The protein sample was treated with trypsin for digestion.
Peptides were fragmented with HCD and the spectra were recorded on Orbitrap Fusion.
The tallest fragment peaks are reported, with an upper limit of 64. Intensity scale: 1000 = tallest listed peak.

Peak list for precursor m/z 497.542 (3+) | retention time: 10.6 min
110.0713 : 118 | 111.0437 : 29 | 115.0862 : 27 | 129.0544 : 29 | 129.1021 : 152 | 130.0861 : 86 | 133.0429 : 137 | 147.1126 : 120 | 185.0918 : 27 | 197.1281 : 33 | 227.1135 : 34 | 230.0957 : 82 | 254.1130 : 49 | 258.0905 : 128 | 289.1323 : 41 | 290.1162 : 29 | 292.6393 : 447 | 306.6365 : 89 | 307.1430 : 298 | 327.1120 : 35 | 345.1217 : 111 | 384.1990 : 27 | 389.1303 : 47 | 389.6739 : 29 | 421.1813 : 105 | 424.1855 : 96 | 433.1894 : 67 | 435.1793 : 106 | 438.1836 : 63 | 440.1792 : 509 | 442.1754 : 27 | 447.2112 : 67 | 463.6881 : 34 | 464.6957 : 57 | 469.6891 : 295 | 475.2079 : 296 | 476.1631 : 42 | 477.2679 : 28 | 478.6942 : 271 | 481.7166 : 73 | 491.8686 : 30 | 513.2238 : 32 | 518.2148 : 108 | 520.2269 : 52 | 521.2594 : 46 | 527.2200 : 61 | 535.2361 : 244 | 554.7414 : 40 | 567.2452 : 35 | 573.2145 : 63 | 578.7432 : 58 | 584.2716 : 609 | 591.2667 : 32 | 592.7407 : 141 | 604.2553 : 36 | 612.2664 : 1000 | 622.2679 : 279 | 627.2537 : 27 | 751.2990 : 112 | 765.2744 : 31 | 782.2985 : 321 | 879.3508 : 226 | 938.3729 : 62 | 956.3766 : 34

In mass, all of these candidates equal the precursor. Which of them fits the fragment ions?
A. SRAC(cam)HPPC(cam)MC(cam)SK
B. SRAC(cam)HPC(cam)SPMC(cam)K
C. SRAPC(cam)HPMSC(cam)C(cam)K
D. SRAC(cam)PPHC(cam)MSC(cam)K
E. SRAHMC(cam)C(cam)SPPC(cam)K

SRAC(cam)HPC(cam)SPMC(cam)K, choice B. The number of matched b and y ions is 7 for A, 16 for B, 4 for C, 4 for D and 3 for E.

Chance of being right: 99%
Interpreted peaks: imm(H) = 110.0713; y1-H2O = 129.1021; y1-NH3 = 130.0861; imm(C(cam)) = 133.0429; y1 = 147.1126; SP internal = 185.0918; b2-NH3 = 227.1135; PC(cam)-CO internal = 230.0957; PC(cam) internal = 258.0905; y2-H2O = 289.1323; y2-NH3 = 290.1162; b5 2+ = 306.6365; y2 = 307.1430; PC(cam)S-H2O internal = 327.1120; PC(cam)S internal = 345.1217; PMC(cam) internal = 389.1303; b7 2+ = 435.1793; y3 = 438.1836; y7 2+ = 440.1792; PC(cam)SP internal = 442.1754; a4 = 447.2112; b8-H2O 2+ = 469.6891; b4 = 475.2079; C(cam)SPM internal = 476.1631; b8 2+ = 478.6942; p-NH3 3+ = 491.8686; y4-NH3 = 518.2148; b9 2+ = 527.2200; y4 = 535.2361; PC(cam)SPM internal = 573.2145; a5 = 584.2716; b10 2+ = 592.7407; y5-H2O = 604.2553; b5 = 612.2664; y5 = 622.2679; y6-NH3 = 765.2744; y6 = 782.2985; y7 = 879.3508; b8-H2O = 938.3729; b8 = 956.3766